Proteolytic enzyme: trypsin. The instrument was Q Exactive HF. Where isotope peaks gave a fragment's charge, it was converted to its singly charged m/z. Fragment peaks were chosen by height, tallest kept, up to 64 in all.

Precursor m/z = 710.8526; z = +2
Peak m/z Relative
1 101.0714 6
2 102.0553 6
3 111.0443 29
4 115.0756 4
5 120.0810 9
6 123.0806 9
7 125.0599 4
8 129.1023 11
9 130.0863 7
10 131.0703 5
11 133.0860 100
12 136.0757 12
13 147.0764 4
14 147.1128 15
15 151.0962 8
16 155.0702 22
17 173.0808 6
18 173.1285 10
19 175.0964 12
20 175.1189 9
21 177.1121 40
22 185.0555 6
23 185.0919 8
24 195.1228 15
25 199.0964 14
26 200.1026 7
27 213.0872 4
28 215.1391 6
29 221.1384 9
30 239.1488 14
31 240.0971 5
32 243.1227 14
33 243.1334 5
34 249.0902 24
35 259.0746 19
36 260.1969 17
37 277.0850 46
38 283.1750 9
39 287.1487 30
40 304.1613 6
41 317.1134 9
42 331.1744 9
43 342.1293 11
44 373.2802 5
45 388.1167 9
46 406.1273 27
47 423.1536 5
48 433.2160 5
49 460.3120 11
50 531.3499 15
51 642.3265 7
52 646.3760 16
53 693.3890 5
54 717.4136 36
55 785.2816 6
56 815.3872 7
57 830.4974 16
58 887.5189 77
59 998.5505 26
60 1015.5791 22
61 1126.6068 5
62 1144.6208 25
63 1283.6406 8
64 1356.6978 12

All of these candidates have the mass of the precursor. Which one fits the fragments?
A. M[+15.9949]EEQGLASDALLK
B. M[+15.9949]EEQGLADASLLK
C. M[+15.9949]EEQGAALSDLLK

Chosen: B (M[+15.9949]EEQGLADASLLK).

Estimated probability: 99%
Fragment annotation:
| m/z | ion |
|---|---|
| 887.5189 | y9 |
| 277.0850 | b2 |
| 717.4136 | y7 |
| 406.1273 | b3 |
| 998.5505 | y10-NH3 |
| 1144.6208 | y11 |
| 249.0902 | a2 |
| 1015.5791 | y10 |
| 259.0746 | b2-H2O |
| 260.1969 | y2 |
| 830.4974 | y8 |
| 646.3760 | y6 |
| 147.1128 | y1 |
| 531.3499 | y5 |
| 342.1293 | b3-CH4SO |
| 460.3120 | y4 |
| 129.1023 | y1-H2O |
| 388.1167 | b3-H2O |
| 130.0863 | y1-NH3 |
| 101.0714 | Q immonium |
| 102.0553 | E immonium |
| 373.2802 | y3 |
| 1126.6068 | y11-H2O |
| 213.0872 | b2-CH4SO |